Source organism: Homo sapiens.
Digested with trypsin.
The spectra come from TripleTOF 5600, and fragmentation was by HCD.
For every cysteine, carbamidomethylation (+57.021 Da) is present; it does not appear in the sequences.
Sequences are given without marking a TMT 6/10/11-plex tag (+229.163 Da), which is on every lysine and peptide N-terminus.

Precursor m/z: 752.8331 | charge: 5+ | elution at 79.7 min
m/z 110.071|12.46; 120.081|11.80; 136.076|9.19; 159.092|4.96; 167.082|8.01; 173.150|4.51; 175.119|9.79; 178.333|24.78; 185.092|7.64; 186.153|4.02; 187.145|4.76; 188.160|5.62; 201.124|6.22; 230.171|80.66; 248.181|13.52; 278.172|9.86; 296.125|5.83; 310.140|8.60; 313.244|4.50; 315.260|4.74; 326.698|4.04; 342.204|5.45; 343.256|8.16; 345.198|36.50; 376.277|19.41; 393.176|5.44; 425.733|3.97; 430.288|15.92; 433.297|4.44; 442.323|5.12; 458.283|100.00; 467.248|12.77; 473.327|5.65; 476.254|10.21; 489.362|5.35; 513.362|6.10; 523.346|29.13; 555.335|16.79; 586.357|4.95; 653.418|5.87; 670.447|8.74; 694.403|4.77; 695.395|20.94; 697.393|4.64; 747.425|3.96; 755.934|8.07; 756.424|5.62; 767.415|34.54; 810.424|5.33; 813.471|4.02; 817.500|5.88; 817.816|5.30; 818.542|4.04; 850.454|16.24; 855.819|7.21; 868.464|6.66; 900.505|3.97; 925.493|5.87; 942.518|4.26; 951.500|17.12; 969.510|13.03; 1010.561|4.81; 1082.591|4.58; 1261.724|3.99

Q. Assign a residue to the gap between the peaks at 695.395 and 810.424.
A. Spacing 115.029 -> aspartate (D), residue mass 115.027.

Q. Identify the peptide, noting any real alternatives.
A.
1) DLPPDTTLLDLQNNKITEIKDGDFK - secure, 99%

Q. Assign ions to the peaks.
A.
376.277 y1 +K
523.346 y2 +F
695.395 y4 +GD
810.424 y5 +D
755.934 y9(2+)
855.819 y16(3+)
345.198 b1 +D
458.283 b2 +L
555.335 b3 +P
767.415 b5 +PD
868.464 b6 +T
969.510 b7 +T
1082.591 b8 +L
747.425 y9-NH3(2+)
850.454 b6-H2O
951.500 b7-H2O
430.288 a2
310.140 internal PPD
342.204 internal LLD
586.357 internal NNK
120.081 immonium F
230.171 tag ion

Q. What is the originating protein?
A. Decorin (DCN, P07585), residues 78 to 102.

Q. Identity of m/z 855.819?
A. The peak at m/z 855.819 is assigned to y16(3+), which represents the last 16 residues (DLQNNKITEIKDGDFK), charge 3+.

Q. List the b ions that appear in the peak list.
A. b1, b2, b3, b5, b6, b7 and b8.

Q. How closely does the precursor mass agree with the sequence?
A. Calc. m/z 752.8296, error +4.6 ppm.